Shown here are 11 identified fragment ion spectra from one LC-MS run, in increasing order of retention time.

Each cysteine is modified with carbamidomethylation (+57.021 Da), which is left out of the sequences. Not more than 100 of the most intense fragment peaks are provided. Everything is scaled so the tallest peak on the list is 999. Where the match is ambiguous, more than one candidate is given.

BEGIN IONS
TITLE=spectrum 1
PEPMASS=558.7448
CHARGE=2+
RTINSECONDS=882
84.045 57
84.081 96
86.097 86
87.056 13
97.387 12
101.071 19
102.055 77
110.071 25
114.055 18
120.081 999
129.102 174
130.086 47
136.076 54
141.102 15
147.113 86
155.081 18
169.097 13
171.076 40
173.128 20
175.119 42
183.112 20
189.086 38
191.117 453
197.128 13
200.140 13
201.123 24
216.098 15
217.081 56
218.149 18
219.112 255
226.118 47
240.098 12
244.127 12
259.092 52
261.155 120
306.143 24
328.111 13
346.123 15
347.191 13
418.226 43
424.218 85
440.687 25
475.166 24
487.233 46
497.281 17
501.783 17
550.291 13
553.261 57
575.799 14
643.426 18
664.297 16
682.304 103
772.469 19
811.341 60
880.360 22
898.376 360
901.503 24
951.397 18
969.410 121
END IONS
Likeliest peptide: FASEEEYNK
P(correct): 99%
Modified residues: none | Elemental formula: C49H69N11O19 | Matched intensity: 84%
Fragment assignments:
mz,ion
84.045,E-H2O immonium
84.081,K-NH3 immonium
87.056,N immonium
102.055,E immonium
120.081,F immonium
129.102,y1-H2O
130.086,y1-NH3
136.076,Y immonium
147.113,y1
189.086,int(SE-CO)
191.117,a2
217.081,int(SE)
219.112,b2
244.127,y2-NH3
259.092,int(EE)
261.155,y2
306.143,b3
328.111,int(SEE-H2O)
346.123,int(SEE)
424.218,y3
440.687,y7-H2O(2+)
475.166,int(SEEE)
553.261,y4
664.297,y5-H2O
682.304,y5
811.341,y6
880.360,y7-H2O
898.376,y7
951.397,y8-H2O
969.410,y8

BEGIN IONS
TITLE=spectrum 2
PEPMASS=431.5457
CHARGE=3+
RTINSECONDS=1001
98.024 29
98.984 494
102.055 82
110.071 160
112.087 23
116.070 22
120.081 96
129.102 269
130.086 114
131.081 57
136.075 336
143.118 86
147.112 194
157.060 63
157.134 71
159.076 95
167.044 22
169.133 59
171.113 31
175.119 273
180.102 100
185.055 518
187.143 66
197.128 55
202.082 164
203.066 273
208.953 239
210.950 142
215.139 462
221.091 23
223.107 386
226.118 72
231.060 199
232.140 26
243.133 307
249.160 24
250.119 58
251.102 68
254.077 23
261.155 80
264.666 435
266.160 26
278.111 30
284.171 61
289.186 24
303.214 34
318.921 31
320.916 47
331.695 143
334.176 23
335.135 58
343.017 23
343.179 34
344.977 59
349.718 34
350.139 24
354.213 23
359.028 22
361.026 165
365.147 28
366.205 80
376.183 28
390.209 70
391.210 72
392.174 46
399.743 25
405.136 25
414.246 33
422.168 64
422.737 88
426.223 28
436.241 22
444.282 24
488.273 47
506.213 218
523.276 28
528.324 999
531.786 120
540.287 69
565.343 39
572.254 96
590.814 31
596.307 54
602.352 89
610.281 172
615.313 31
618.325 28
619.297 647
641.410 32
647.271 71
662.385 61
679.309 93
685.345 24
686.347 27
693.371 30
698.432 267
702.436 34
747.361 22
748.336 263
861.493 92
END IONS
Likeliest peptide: DDSNYGIPQKR
P(correct): 99%
Modified residues: none | Elemental formula: C54H85N17O20 | Matched intensity: 31%
Fragment assignments:
mz,ion
112.087,R-NH3 immonium
136.075,Y immonium
175.119,y1
203.066,a2
231.060,b2
264.666,y4(2+)
303.214,y2
334.176,int(YGI)
335.135,int(NYG)
349.718,y6(2+)
354.213,int(PQK)
365.147,int(SNY)
414.246,y3-NH3
422.168,int(SNYG)
422.737,y7-NH3(2+)
488.273,y8(2+)
523.276,y9-NH3(2+)
528.324,y4
531.786,y9(2+)
641.410,y5
698.432,y6
861.493,y7

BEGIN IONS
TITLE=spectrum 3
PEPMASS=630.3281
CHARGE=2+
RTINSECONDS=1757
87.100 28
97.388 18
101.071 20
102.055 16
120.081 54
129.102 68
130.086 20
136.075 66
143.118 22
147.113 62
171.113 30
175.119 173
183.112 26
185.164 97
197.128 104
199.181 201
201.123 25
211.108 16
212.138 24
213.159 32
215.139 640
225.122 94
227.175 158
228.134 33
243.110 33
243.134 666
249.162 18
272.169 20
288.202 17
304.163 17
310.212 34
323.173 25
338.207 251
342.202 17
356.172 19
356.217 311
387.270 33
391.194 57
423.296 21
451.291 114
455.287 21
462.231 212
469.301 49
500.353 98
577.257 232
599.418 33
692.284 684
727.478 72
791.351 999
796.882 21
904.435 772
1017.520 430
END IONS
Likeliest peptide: EIILVDDASER
P(correct): 99%
Modified residues: none | Elemental formula: C53H90N14O21 | Matched intensity: 85%
Fragment assignments:
mz,ion
102.055,a1
175.119,y1
185.164,int(LV-CO)
199.181,int(II-CO)
213.159,int(LV)
215.139,a2
225.122,b2-H2O
227.175,int(II)
243.134,b2
304.163,y2
338.207,b3-H2O
356.217,b3
391.194,y3
451.291,b4-H2O
462.231,y4
469.301,b4
577.257,y5
692.284,y6
791.351,y7
904.435,y8
1017.520,y9

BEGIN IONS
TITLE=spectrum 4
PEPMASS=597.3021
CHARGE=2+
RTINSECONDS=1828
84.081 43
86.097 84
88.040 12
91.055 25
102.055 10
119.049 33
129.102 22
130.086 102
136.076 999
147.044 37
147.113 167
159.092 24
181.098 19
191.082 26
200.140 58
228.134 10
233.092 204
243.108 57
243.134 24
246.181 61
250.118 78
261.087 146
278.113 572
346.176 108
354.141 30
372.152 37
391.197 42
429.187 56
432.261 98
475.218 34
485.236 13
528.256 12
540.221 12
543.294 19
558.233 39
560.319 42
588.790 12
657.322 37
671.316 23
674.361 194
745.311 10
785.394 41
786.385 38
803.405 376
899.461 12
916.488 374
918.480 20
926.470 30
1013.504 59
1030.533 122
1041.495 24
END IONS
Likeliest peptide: YNIENQWVK
P(correct): 99%
Modified residues: none | Elemental formula: C55H80N14O16 | Matched intensity: 86%
Fragment assignments:
mz,ion
84.081,K-NH3 immonium
86.097,L/I immonium
102.055,E immonium
129.102,y1-H2O
130.086,y1-NH3
136.076,Y immonium
147.113,y1
159.092,W immonium
200.140,int(NI-CO)
228.134,int(NI)
243.108,int(NQ)
243.134,int(IE)
246.181,y2
250.118,a2
261.087,b2-NH3
278.113,b2
354.141,int(ENQ-H2O)
372.152,int(ENQ)
391.197,b3
429.187,int(NQW)
432.261,y3
485.236,int(IENQ)
528.256,int(NQWV)
543.294,y4-NH3
558.233,int(ENQW)
560.319,y4
588.790,parent-NH3(2+)
674.361,y5
745.311,b6-NH3
785.394,y6-H2O
786.385,y6-NH3
803.405,y6
899.461,y7-NH3
916.488,y7
1013.504,y8-NH3
1030.533,y8

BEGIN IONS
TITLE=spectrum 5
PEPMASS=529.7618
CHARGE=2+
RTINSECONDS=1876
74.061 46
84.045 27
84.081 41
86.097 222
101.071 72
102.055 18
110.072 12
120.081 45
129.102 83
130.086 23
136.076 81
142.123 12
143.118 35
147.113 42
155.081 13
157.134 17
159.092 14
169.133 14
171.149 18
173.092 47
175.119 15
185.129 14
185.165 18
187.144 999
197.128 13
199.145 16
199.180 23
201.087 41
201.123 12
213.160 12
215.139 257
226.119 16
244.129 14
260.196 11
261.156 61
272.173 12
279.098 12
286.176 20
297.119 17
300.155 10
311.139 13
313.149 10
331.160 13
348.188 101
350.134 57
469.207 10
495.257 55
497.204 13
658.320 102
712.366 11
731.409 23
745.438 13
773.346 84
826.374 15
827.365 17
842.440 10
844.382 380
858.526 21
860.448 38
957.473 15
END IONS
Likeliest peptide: TLADYFSNK
P(correct): 99%
Modified residues: none | Elemental formula: C48H71N11O16 | Matched intensity: 82%
Fragment assignments:
mz,ion
74.061,a1
84.081,K-NH3 immonium
86.097,L/I immonium
120.081,F immonium
129.102,y1-H2O
130.086,y1-NH3
136.076,Y immonium
147.113,y1
157.134,int(LA-CO)
185.129,int(LA)
187.144,a2
197.128,b2-H2O
215.139,b2
244.129,y2-NH3
261.156,y2
279.098,int(DY)
286.176,b3
300.155,int(LAD)
311.139,int(YF)
331.160,y3-NH3
348.188,y3
350.134,int(ADY)
495.257,y4
497.204,int(ADYF)
658.320,y5
773.346,y6
826.374,y7-H2O
844.382,y7
957.473,y8

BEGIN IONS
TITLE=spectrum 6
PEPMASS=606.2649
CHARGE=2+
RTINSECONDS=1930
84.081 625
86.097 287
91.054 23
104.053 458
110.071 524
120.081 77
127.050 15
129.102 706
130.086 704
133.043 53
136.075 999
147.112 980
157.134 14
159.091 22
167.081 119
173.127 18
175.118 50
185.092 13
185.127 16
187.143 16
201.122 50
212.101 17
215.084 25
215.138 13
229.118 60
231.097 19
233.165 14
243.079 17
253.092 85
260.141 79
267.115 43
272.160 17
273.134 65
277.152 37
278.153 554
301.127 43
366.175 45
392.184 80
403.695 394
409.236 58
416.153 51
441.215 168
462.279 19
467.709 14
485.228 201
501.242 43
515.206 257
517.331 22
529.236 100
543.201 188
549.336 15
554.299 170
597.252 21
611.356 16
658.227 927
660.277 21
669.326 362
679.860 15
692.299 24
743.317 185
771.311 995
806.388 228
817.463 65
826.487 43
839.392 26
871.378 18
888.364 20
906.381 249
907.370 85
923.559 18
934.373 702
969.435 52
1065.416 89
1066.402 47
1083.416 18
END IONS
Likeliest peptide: (-17.03)-QMYHDLYMK
P(correct): 99%
Modified residues: cyclisation to pyroglutamate on the N-terminus | Elemental formula: C55H78N12O15S2 | Matched intensity: 91%
Fragment assignments:
mz,ion
84.081,K-NH3 immonium
86.097,L/I immonium
104.053,M immonium
110.071,H immonium
129.102,y1-H2O
130.086,y1-NH3
136.075,Y immonium
147.112,y1
201.122,int(DL-CO)
215.084,a2
229.118,int(DL)
243.079,b2
253.092,int(HD)
260.141,y2-H2O
273.134,int(YH-CO)
277.152,int(LY)
278.153,y2
301.127,int(YH)
366.175,int(HDL)
392.184,int(DLY)
403.695,y6(2+)
416.153,int(YHD)
441.215,y3
485.228,y7(2+)
515.206,a4
529.236,int(YHDL)
543.201,b4
554.299,y4
597.252,parent-H2O(2+)
658.227,b5
669.326,y5
743.317,a6
771.311,b6
806.388,y6
906.381,a7
934.373,b7
1065.416,b8

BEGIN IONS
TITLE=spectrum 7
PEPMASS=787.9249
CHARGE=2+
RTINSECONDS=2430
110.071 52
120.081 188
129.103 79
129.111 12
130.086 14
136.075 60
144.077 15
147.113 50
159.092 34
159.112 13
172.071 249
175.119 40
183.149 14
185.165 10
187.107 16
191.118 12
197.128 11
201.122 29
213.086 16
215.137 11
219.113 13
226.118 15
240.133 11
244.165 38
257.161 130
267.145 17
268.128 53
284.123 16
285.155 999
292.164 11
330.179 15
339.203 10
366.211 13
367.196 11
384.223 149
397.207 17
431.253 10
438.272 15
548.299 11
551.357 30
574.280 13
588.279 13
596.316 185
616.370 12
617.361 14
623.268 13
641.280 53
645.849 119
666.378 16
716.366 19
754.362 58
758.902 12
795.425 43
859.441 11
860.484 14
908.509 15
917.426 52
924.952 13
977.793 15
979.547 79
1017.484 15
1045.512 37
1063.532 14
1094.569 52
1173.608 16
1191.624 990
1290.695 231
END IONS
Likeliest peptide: NGIVPDAIEDIYKK
P(correct): 99%
Modified residues: none | Elemental formula: C71H115N17O23 | Matched intensity: 81%
Fragment assignments:
mz,ion
129.103,y1-H2O
130.086,y1-NH3
136.075,Y immonium
144.077,a2
147.113,y1
172.071,b2
197.128,int(VP)
213.086,int(PD)
257.161,a3
267.145,b3-H2O
268.128,b3-NH3
284.123,int(PDA)
285.155,b3
292.164,int(YK)
366.211,b4-H2O
367.196,b4-NH3
384.223,b4
397.207,int(PDAI)
438.272,y3
551.357,y4
596.316,y10(2+)
641.280,int(PDAIED)
645.849,y11(2+)
666.378,y5
795.425,y6
908.509,y7
979.547,y8
1094.569,y9
1173.608,y10-H2O
1191.624,y10
1290.695,y11

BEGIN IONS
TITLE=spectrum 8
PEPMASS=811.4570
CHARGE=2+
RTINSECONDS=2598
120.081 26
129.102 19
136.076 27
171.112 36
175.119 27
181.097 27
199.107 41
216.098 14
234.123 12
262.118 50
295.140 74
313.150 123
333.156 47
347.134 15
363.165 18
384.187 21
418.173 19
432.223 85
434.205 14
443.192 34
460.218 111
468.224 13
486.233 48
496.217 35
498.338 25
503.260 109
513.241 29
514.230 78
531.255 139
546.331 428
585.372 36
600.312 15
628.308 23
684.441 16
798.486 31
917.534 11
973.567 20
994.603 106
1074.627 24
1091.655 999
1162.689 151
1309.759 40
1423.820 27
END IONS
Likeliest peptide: PTNFAPPVNVSPLIR
P(correct): 99%
Modified residues: none | Elemental formula: C75H120N20O20 | Matched intensity: 92%
Fragment assignments:
mz,ion
120.081,F immonium
171.112,a2
175.119,y1
181.097,b2-H2O
199.107,b2
216.098,int(TN)
234.123,int(NF-CO)
262.118,int(NF)
295.140,b3-H2O
313.150,b3
333.156,int(NFA)
363.165,int(TNF)
432.223,a4
434.205,int(TNFA)
443.192,b4-NH3
460.218,b4
498.338,y4
503.260,a5
513.241,b5-H2O
514.230,b5-NH3
531.255,b5
546.331,y10(2+)
585.372,y5
600.312,a6
628.308,b6
684.441,y6
798.486,y7
994.603,y9
1074.627,y10-NH3
1091.655,y10
1162.689,y11
1309.759,y12

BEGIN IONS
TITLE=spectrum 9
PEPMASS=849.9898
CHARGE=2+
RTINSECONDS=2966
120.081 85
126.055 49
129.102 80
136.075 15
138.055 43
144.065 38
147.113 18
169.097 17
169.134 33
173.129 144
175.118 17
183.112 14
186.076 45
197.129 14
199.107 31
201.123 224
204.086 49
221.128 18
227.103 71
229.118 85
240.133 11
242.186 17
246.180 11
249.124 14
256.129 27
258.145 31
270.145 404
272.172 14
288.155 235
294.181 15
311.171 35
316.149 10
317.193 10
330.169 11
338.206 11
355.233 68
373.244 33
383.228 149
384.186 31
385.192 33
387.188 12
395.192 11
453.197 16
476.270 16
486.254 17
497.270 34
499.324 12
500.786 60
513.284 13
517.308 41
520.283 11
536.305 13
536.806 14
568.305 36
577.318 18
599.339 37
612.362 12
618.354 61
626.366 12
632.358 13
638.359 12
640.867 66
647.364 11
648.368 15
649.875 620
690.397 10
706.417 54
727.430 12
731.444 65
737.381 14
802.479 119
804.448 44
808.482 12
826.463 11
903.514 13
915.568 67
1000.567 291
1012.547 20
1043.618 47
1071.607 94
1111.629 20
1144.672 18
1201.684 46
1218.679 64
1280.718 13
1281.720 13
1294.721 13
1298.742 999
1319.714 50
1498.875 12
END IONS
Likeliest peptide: SLSIPGTQLALTSLAAR
P(correct): 99%
Modified residues: none | Elemental formula: C74H131N21O24 | Matched intensity: 64%
Fragment assignments:
mz,ion
173.129,a2
175.118,y1
183.112,b2-H2O
201.123,b2
256.129,int(PGT)
270.145,b3-H2O
288.155,b3
317.193,y3
383.228,b4-H2O
384.186,int(PGTQ)
497.270,int(PGTQL)
517.308,y5
568.305,int(PGTQLA)
618.354,y6
638.359,b7-H2O
640.867,y13-H2O(2+)
649.875,y13(2+)
706.417,y14(2+)
731.444,y7
802.479,y8
915.568,y9
1043.618,y10
1144.672,y11
1201.684,y12
1280.718,y13-H2O
1281.720,y13-NH3
1298.742,y13
1498.875,y15

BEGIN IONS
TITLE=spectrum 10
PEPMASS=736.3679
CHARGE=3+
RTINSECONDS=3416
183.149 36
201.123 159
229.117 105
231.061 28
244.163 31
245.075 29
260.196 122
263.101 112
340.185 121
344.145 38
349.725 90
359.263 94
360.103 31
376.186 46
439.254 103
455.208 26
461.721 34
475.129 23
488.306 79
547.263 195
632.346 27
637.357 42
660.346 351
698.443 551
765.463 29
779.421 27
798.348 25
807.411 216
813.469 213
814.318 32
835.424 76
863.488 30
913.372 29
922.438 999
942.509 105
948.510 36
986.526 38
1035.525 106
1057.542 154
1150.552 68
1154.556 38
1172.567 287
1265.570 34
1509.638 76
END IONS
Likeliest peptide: NRFELFDIDDEDPLEVLK
P(correct): 99%
Modified residues: none | Elemental formula: C99H151N23O34 | Matched intensity: 92%
Fragment assignments:
mz,ion
201.123,int(DI-CO)
229.117,int(DI)
231.061,int(DD)
245.075,int(DE)
260.196,y2
263.101,int(FD)
340.185,int(PLE)
344.145,int(DID)
349.725,y6(2+)
359.263,y3
360.103,int(DDE)
376.186,int(LFD)
439.254,int(PLEV)
455.208,int(EDPL)
461.721,b7(2+)
475.129,int(DDED)
488.306,y4
547.263,b4
632.346,a5
660.346,b5
698.443,y6
779.421,a6
807.411,b6
813.469,y7
922.438,b7
942.509,y8
1035.525,b8
1057.542,y9
1150.552,b9
1154.556,y10-H2O
1172.567,y10
1265.570,b10
1509.638,b12

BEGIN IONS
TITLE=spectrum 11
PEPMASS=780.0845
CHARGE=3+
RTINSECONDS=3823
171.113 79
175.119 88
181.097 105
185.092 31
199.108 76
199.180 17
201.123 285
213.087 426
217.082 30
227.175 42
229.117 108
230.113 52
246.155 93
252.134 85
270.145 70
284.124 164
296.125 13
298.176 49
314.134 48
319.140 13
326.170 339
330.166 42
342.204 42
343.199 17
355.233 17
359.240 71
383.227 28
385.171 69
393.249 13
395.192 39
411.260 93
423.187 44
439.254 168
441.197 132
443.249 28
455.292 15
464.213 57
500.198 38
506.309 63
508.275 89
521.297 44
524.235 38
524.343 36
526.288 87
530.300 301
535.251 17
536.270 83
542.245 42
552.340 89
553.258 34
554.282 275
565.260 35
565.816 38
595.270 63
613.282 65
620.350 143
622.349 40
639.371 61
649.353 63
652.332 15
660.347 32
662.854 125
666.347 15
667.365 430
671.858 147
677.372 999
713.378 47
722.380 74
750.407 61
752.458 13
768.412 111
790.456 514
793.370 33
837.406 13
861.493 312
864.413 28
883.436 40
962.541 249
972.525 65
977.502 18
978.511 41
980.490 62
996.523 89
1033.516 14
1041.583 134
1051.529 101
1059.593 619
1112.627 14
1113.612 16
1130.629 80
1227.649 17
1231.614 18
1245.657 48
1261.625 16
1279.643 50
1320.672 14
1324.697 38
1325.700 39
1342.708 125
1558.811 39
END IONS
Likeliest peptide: DLPDLILDTPDAPTALGNFLAR
P(correct): 99%
Modified residues: none | Elemental formula: C105H168N26O34 | Matched intensity: 86%
Fragment assignments:
mz,ion
171.113,int(LG)
175.119,y1
181.097,int(TP-H2O)
185.092,int(PD-CO)
199.108,int(TP)
199.180,int(LI-CO)
201.123,a2
213.087,int(PD)
217.082,int(DT)
227.175,int(LI)
229.117,b2
246.155,y2
252.134,int(APT-H2O)
270.145,int(APT)
284.124,int(PDA)
296.125,int(DTP-H2O)
298.176,a3
314.134,int(DTP)
319.140,int(GNF)
326.170,b3
330.166,int(LDT)
342.204,int(DLI)
343.199,int(TALG)
359.240,y3
383.227,int(PTAL)
385.171,int(TPDA)
423.187,b4-H2O
439.254,int(LPDL)
441.197,b4
443.249,int(ILDT)
506.309,y4
521.297,y10-H2O(2+)
526.288,a5
530.300,y10(2+)
536.270,b5-H2O
552.340,int(PDLIL)
553.258,int(PDAPTA)
554.282,b5
565.816,y11(2+)
620.350,y5
639.371,a6
649.353,b6-H2O
660.347,y6-NH3
662.854,y13-H2O(2+)
667.365,b6
671.858,y13(2+)
677.372,y6
713.378,y14-H2O(2+)
722.380,y14(2+)
790.456,y7
861.493,y8
962.541,y9
978.511,b9-H2O
996.523,b9
1041.583,y10-H2O
1059.593,y10
1112.627,y11-H2O
1113.612,y11-NH3
1130.629,y11
1227.649,y12-H2O
1245.657,y12
1261.625,b12-H2O
1279.643,b12
1324.697,y13-H2O
1325.700,y13-H2O+i
1342.708,y13

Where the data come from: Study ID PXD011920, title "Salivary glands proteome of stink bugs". Comparative proteomics of salivary glands from two phytophagous stink bugs, the invasive brown marmorated stink bug and the native southern green stink bug, to characterise salivary proteins potentially involved in plant-insect interactions. Salivary glands were dissected from mature females of each species and analysed by LC-MS/MS. Recorded for this sample: material: salivary glands (mature females); extract: soluble protein, trypsin digest. Protein digestion was performed with trypsin. These spectra were measured on Q Exactive Plus.